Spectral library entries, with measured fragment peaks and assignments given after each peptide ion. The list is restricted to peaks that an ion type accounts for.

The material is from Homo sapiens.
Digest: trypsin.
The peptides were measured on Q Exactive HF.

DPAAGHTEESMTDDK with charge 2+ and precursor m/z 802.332
147.11 53 y(1)
169.10 13 PA internal
185.09 24 a(2)
195.09 14 GH internal
213.09 30 b(2)
262.14 100 y(2)
266.12 28 b(3)-H2O
284.12 100 b(3)
377.17 28 y(3)
478.21 29 y(4)
549.24 23 b(6)
609.26 16 y(5)
696.29 27 y(6)
744.82 21 y(14)^2
825.32 15 y(7)
1055.41 81 y(9)
1249.49 69 y(11)
Probability: 99%

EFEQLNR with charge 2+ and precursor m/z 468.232
158.09 22 y(1)-NH3
175.12 100 y(1)
249.12 59 a(2)
259.11 20 b(2)-H2O
272.13 22 y(2)-NH3
289.16 46 y(2)
388.15 9 b(3)-H2O
402.25 62 y(3)
405.17 8 FEQ internal
513.28 29 y(4)-NH3
530.30 65 y(4)
641.33 17 y(5)-H2O
659.35 76 y(5)
Probability: 99%